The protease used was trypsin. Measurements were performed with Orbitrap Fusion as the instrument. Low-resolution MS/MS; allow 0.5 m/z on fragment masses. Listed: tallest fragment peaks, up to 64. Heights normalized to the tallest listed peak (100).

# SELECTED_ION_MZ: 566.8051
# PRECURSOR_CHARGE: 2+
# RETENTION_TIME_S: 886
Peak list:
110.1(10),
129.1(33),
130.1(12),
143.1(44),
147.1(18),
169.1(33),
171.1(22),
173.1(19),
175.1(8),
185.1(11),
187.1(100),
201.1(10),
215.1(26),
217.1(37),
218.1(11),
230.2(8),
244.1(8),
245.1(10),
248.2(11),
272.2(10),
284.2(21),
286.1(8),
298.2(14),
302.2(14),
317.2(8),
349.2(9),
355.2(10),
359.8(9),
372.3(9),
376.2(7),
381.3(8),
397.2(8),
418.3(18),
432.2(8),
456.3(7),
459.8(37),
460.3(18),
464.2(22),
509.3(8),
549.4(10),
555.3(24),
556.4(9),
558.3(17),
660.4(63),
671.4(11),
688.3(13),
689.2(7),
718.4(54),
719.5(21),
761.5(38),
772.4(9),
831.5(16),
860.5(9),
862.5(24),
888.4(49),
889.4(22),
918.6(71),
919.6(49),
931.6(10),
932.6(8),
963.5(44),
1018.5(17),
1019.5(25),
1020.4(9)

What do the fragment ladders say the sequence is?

The precursor's neutral mass is 1131.596 Da, given m/z 566.8051 and charge 2+.

y ions, from the C-terminus, starting at water plus a proton (19.018):
y1 147.1: +128.1 = K/Q
y2 248.2: +101.1 = T
y4 418.3: +170.1 = a mass that would fit A + V, or G + L/I
y5 555.3: +137.0 = H
y6 718.4: +163.1 = Y
y7 831.5: +113.1 = L/I
y8 918.6: +87.1 = S
Between the last y ion and the whole peptide (MH+): 214.0 = a mass that would fit D + V, or L/I + T

Start at 1.007 (a proton) and follow the b series from the N-terminus:
b2 215.1: +214.1 = a mass that would fit D + V, or L/I + T
b3 302.2: +87.1 = S
b? 772.4: +470.2 = a gap (residues unknown)
Last b ion to MH+ minus water: 342.2 = a mass that would fit R + W

The complement of y 418.3 lies 57.1 from b 772.4: G
The complement of y 248.2 lies 113.0 from b 772.4: L/I

These singly charged ions give only part of the sequence: [gap 214.1]SLYHGLT(K/Q). L is written for L/I.

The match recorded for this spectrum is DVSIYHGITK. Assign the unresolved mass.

214.1: DV, 214.095 by calculation
Its calculated mass is 1131.592 Da, and the precursor gives 1131.596.

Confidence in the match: confident, 99%
Assigned peaks:
- 110.1: Imm-H
- 129.1: y1-H2O
- 147.1: y1
- 187.1: a2
- 215.1: b2
- 230.2: y2-H2O
- 248.2: y2
- 284.2: b3-H2O
- 302.2: b3
- 359.8: y6++
- 397.2: b4-H2O
- 418.3: y4
- 459.8: y8++
- 509.3: y9++
- 555.3: y5
- 556.4: y5 isotope
- 718.4: y6
- 719.5: y6 isotope
- 772.4: b7
- 831.5: y7
- 918.6: y8
- 919.6: y8 isotope